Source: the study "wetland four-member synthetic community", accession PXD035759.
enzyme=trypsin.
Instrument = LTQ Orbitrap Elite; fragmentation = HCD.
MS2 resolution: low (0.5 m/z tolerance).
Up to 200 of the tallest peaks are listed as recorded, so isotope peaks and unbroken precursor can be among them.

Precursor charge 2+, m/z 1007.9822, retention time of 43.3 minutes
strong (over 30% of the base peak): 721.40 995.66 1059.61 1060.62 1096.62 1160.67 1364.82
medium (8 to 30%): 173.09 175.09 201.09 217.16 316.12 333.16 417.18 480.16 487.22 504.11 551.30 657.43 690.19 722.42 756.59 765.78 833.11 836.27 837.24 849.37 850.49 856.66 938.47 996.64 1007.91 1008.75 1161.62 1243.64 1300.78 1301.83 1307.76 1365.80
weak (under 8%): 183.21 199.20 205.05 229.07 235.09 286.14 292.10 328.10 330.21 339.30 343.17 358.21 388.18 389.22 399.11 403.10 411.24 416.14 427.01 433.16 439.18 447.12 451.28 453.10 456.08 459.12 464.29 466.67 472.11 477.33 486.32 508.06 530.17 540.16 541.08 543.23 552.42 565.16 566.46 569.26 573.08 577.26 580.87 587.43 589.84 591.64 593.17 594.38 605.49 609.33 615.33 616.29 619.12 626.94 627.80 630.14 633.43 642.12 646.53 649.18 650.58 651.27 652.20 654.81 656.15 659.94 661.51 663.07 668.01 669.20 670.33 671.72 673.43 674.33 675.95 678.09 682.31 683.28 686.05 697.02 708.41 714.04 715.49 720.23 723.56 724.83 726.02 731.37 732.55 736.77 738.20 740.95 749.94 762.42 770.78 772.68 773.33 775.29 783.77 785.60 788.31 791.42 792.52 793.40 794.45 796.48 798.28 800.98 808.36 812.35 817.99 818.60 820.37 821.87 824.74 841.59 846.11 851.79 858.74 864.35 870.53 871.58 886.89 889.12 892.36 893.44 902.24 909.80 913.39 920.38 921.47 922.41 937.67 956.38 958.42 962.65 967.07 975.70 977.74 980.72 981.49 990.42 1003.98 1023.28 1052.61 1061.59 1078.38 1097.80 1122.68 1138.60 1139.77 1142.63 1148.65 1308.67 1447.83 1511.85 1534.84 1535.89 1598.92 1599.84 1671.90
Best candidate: SIDTSM[+15.9949]GFTPLQGLAM[+15.9949]GTR
Match confidence: 0.99
Competing matches: n/a
Mods: oxidation on M6 and oxidation on M16
Share of listed intensity explained: 34%
Backbone bonds with an ion: 14 of 18
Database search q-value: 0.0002
Species: Ruminiclostridium cellulolyticum
Order not fixed by the main ion series: S1-I2, P10-L11, G13-L14, G17-T18
Assigned peaks: 173.09: a2; 175.09: y1; 183.21: b2-H2O; 201.09: b2; 316.12: b3; 333.16: y3; 389.22: a4; 417.18: b4; 480.16: y4; 486.32: b5-H2O; 487.22: b5-NH3; 551.30: y5; 552.42: y5 isotope; 651.27: b6; 690.19: b7-H2O; 708.41: b7; 721.40: y7; 722.42: y7 isotope; 756.59: y14^2; 849.37: y8; 938.47: b9-H2O; 956.38: b9; 1059.61: y10; 1060.62: y10 isotope; 1142.63: y11-H2O; 1148.65: b11-H2O; 1160.67: y11; 1161.62: y11 isotope; 1307.76: y12; 1308.67: y12 isotope; 1364.82: y13; 1365.80: y13 isotope; 1511.85: y14